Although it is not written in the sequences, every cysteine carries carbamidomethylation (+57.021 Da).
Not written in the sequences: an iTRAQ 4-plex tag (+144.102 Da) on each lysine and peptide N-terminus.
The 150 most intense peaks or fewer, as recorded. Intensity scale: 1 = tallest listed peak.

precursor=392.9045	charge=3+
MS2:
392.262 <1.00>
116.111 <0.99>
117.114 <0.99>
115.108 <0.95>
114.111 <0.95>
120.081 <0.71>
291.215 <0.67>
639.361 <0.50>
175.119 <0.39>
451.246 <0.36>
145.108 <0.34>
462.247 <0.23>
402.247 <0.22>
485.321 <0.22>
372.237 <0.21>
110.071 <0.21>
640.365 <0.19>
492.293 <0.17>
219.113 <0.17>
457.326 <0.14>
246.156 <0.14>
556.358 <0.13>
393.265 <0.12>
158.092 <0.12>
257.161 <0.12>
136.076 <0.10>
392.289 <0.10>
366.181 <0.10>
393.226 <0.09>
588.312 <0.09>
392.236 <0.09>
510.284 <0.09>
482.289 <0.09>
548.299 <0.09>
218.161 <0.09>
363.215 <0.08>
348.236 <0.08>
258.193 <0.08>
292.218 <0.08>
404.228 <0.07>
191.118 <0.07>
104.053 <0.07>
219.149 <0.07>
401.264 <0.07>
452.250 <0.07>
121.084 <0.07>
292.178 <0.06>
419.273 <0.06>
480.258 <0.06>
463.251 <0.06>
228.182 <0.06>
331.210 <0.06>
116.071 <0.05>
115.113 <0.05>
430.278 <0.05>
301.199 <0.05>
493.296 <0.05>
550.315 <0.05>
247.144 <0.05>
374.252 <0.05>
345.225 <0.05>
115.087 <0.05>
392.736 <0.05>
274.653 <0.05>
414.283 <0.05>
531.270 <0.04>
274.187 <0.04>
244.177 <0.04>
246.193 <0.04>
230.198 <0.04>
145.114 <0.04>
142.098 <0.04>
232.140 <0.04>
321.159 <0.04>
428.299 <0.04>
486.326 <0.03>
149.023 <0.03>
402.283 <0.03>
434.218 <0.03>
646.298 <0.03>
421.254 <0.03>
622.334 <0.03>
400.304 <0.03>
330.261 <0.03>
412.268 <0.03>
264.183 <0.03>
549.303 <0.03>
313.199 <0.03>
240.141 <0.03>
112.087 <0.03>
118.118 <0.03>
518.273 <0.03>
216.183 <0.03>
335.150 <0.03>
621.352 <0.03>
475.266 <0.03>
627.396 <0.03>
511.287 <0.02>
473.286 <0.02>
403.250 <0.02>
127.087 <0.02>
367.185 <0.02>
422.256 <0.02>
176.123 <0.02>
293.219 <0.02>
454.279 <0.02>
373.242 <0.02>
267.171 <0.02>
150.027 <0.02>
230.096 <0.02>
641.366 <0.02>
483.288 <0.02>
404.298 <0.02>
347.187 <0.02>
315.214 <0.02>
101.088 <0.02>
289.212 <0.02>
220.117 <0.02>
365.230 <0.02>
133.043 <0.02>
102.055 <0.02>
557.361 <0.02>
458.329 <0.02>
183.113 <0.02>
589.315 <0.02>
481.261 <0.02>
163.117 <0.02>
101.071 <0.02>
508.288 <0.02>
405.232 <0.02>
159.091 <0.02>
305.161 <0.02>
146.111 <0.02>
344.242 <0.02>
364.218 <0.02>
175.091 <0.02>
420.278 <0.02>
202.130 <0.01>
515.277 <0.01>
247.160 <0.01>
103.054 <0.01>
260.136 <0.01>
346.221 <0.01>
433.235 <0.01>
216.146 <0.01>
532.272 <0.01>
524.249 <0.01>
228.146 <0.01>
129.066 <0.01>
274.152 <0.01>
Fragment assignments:
y1	291.215
y2	419.273
y3	550.315
y4	621.352
b1	258.193
b2	372.237
b3	485.321
b4	556.358
b5	627.396
y1-NH3	274.187
y2-H2O	401.264
y2-NH3	402.247
a1	230.198
a2	344.242
a3	457.326
imm(Q)	101.071
imm(M)	104.053
cleaved tag	145.108
reporter	114.111
reporter	115.108
reporter	115.113
reporter	116.111
reporter	117.114
reporter 13C	118.118
cleaved tag 13C	146.111
y1 13C	292.218
y1 13C2	293.219
b2 13C	373.242
y2-NH3 13C	403.250
y2 13C	420.278
a3 13C	458.329
b3 13C	486.326
b4 13C	557.361
Candidate: LNLAAMQK
Estimated probability: 0.99
Mods: only the fixed ones
Elemental formula: C46[13C]6H93N13[15N]2O13S
Monoisotopic mass: 1175.6940 Da
Explained intensity: 44%
Bond coverage: 7 of 7
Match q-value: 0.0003
Protein: V-type proton ATPase subunit E 2 (Atp6v1e2, Q9D593)
Residues: 200-207
Species: Mus musculus
Measured neutral mass: 1175.692 Da
Stretches of unproven order: none

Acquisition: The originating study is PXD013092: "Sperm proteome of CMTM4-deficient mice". This one is from Mus musculus. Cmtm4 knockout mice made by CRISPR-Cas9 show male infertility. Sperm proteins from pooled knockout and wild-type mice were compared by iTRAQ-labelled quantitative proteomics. Proteolysis: trypsin. Instrument used: Q Exactive.